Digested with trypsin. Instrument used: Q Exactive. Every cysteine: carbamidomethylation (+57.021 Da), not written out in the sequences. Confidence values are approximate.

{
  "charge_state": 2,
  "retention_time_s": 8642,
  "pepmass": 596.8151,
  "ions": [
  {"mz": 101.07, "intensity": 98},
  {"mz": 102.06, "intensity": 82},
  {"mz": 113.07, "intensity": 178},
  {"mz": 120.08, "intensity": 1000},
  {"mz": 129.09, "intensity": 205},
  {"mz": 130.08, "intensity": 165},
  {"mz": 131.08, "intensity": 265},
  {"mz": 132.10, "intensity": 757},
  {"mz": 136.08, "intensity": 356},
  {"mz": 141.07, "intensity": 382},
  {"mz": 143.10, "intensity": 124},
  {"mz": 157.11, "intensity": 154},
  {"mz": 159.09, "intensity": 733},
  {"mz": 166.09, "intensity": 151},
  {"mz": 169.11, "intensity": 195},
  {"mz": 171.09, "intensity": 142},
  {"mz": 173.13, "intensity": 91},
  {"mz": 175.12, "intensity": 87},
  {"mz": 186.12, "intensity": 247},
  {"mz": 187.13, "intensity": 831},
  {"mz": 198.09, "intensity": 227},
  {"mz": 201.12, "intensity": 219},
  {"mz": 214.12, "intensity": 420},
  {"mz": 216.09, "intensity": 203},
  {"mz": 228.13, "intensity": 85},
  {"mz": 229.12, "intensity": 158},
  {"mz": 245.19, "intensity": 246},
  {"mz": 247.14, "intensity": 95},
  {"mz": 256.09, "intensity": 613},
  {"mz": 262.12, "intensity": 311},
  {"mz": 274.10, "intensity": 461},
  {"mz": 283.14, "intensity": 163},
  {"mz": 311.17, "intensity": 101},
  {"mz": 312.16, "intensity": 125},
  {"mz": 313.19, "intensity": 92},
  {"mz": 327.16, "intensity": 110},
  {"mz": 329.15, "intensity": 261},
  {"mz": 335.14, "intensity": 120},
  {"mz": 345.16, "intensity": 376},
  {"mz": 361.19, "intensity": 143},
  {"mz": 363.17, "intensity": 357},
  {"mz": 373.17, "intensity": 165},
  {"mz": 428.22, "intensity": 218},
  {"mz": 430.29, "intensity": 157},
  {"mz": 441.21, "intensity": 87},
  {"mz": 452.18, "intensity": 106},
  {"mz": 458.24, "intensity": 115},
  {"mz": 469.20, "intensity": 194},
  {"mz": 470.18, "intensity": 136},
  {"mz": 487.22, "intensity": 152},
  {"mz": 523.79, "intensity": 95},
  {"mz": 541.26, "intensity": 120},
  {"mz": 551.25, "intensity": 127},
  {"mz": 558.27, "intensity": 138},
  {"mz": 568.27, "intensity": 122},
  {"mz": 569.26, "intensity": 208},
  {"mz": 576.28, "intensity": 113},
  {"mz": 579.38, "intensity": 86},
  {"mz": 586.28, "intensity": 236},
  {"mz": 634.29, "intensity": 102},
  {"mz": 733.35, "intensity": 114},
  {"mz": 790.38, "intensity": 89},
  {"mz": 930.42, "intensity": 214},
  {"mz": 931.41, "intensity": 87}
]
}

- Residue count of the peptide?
  Length: 11 residues.

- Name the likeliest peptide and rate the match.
  GTDVNVFNTIL (0.99)

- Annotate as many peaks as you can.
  [(120.08, "Imm-F"), (131.08, "a2"), (132.10, "y1"), (141.07, "b2-H2O"), (245.19, "y2"), (256.09, "b3-H2O"), (274.10, "b3"), (313.19, "internal VNV"), (361.19, "internal NVF"), (363.17, "internal FNT"), (373.17, "b4"), (428.22, "internal DVNV"), (469.20, "b5-H2O"), (470.18, "b5-NH3"), (487.22, "b5"), (568.27, "b6-H2O"), (569.26, "b6-NH3"), (586.28, "b6"), (733.35, "b7"), (931.41, "b9-NH3")]

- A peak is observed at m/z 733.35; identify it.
  Peak m/z 733.35 -> b7: the first 7 residues (GTDVNVF), charge 1+.

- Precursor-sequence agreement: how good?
  Error +1.8 ppm vs. calculated m/z 596.8141.